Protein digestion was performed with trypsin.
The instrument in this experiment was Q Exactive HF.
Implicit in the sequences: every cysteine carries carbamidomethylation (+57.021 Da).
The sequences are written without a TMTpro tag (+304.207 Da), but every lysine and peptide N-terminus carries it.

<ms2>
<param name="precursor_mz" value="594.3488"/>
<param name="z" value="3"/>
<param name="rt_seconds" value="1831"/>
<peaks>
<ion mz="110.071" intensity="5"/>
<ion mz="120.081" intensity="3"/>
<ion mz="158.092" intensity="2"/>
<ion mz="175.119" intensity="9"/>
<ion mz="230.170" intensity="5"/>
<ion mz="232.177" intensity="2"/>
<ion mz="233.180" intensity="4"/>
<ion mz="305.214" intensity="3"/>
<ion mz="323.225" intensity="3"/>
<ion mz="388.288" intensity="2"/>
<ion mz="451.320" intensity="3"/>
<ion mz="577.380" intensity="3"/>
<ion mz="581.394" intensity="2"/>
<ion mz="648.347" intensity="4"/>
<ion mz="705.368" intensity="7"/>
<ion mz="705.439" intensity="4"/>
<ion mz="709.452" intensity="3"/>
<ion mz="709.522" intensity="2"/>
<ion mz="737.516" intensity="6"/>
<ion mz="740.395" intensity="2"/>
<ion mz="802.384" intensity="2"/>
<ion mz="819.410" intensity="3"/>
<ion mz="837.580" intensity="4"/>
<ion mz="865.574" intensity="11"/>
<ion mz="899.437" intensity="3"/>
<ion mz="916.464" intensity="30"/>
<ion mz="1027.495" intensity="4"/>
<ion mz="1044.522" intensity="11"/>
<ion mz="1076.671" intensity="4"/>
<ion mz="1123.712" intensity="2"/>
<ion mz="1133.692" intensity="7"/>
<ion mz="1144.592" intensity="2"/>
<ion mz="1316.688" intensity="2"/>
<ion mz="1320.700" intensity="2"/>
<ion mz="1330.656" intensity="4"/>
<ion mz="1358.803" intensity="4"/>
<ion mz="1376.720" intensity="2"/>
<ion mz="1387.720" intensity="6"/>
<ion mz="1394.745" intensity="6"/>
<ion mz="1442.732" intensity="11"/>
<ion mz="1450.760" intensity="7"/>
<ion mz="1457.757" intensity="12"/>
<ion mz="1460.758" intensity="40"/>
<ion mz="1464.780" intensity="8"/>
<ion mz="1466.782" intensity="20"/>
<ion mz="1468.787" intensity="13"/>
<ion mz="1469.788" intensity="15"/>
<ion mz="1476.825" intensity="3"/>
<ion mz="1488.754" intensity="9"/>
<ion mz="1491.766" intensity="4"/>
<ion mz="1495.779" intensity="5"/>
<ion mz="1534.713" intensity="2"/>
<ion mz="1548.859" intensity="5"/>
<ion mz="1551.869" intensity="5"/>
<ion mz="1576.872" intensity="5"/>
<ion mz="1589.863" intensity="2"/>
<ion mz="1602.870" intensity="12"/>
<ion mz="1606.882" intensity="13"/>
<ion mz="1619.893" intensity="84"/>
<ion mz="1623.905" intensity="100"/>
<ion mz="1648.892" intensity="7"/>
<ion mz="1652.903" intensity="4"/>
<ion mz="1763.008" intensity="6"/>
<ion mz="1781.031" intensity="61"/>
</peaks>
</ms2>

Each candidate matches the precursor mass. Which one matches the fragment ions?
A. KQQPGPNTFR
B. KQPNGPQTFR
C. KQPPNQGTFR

Chosen: B (KQPNGPQTFR). Matched b and y ions: 6 for A, 11 for B and 7 for C.

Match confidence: very high
Ion assignments: 175.119 y1; 648.347 y5; 705.368 y6; 819.410 y7; 916.464 y8; 1044.522 y9; 737.516 b1; 865.574 b2; 1076.671 b4; 1133.692 b5; 1358.803 b7; 158.092 y1-NH3; 802.384 y7-NH3; 899.437 y8-NH3; 1027.495 y9-NH3; 709.522 a1; 837.580 a2; 1781.031 precursor; 120.081 immonium F; 305.214 cleaved tag